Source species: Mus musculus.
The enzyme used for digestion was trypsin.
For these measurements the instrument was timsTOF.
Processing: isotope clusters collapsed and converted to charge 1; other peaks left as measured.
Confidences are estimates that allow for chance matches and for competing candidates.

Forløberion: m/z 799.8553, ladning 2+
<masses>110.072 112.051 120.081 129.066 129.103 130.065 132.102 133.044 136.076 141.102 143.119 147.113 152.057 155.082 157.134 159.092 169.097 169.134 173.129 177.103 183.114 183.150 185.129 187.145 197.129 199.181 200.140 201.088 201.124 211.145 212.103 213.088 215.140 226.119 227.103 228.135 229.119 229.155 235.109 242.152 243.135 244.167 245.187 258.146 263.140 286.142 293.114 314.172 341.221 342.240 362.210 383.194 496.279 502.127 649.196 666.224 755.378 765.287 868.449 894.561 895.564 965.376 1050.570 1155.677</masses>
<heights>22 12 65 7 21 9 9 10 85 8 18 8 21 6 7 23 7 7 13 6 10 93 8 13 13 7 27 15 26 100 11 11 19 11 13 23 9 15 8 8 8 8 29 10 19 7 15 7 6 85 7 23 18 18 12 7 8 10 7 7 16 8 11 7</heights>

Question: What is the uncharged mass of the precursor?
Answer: Subtract 1.00728 from the m/z and multiply the result by 2: 1597.696 Da.

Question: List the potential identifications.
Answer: QC[Carbamidomethyl]DDFVAEYEPLL 99%

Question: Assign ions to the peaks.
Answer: {"120.081": "Imm-F", "132.102": "y1", "133.044": "Imm-C(cam)", "136.076": "Imm-Y", "245.187": "y2", "342.240": "y3", "502.127": "b4-NH3", "649.196": "b5-NH3", "666.224": "b5", "765.287": "b6", "965.376": "b8"}

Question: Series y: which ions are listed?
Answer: y1, y2 and y3.

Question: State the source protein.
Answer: Prosaposin (Psap, Q61207), residues 483 to 495.

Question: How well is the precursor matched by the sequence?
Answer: Calc. m/z 799.8558, error -0.6 ppm.

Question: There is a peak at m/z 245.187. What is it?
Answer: The identity of the m/z 245.187 peak is y2: the last 2 residues (LL), charge 1+.